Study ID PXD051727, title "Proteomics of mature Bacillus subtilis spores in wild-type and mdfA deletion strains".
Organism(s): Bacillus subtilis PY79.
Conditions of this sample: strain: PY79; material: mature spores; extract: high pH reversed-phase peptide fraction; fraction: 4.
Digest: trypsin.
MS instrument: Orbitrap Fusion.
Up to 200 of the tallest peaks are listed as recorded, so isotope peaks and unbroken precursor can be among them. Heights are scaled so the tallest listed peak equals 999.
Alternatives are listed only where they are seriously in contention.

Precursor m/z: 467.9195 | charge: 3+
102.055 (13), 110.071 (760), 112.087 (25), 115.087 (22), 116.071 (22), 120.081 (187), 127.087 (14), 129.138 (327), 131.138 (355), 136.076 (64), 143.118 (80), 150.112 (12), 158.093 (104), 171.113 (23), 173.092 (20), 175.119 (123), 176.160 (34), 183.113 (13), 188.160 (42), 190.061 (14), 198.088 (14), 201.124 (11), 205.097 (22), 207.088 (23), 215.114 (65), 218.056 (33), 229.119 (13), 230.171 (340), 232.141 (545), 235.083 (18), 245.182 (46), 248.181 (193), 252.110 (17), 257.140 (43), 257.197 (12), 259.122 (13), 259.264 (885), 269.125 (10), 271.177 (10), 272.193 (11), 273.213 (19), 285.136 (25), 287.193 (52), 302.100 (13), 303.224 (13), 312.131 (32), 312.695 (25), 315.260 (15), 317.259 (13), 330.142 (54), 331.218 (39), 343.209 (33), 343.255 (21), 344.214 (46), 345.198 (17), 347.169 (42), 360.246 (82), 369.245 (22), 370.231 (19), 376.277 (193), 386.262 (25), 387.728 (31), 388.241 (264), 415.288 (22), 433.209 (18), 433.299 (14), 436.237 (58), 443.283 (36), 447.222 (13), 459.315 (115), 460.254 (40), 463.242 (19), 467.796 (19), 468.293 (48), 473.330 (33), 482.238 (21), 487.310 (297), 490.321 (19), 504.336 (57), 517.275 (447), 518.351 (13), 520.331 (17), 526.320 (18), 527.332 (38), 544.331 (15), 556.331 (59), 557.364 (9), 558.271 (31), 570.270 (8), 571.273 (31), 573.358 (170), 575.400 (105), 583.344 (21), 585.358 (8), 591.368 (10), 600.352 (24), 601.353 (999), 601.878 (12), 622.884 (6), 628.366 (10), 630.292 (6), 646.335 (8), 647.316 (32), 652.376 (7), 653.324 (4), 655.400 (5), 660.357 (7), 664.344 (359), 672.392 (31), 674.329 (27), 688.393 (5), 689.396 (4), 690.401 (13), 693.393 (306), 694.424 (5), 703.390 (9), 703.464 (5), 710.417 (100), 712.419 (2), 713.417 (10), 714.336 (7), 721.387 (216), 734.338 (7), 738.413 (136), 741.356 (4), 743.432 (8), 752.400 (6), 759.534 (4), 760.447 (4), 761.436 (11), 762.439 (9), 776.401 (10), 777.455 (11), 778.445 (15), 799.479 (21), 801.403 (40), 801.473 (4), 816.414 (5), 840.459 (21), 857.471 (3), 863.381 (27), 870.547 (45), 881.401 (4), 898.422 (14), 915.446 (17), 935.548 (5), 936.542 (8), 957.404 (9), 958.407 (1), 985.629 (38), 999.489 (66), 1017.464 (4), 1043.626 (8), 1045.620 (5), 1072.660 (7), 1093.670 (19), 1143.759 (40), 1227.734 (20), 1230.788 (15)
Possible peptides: {"(tmt)-GTVNHFGLDGR": "99%"}
PTMs: a TMT 6/10/11-plex tag on the N-terminus
Monoisotopic mass: 1400.7364 Da
Error: +0.2 ppm
Intensity explained: 64%
Cleavages seen: 10 of 10
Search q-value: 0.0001
Residues the ladder does not order: none
Peaks accounted for:
- 110.07: Imm-H
- 112.09: Imm-R-NH3
- 120.08: Imm-F
- 129.14: reporter ion
- 131.14: reporter ion
- 143.12: internal GL-CO
- 158.09: y1-NH3+
- 171.11: internal GL
- 175.12: y1+
- 183.11: internal TV-H2O
- 201.12: internal TV
- 205.10: internal FG
- 215.11: y2-NH3+
- 229.12: internal LD
- 230.17: intact tag
- 232.14: y2+
- 252.11: internal NH
- 257.14: internal HF-CO
- 285.14: internal HF
- 287.19: b1+
- 330.14: y3-NH3+
- 347.17: y3+
- 360.25: a2+
- 370.23: b2-H2O+
- 388.24: b2+
- 433.21: internal FGLD
- 459.32: a3+
- 460.25: y4+
- 463.24: b7-NH3++
- 487.31: b3+
- 517.28: y5+
- 573.36: a4+
- 583.34: b4-H2O+
- 601.35: b4+
- 646.34: y6-H2O+
- 647.32: y6-NH3+
- 664.34: y6+
- 710.42: a5+
- 721.39: b5-NH3+
- 738.41: b5+
- 801.40: y7+
- 898.42: y8-NH3+
- 915.45: y8+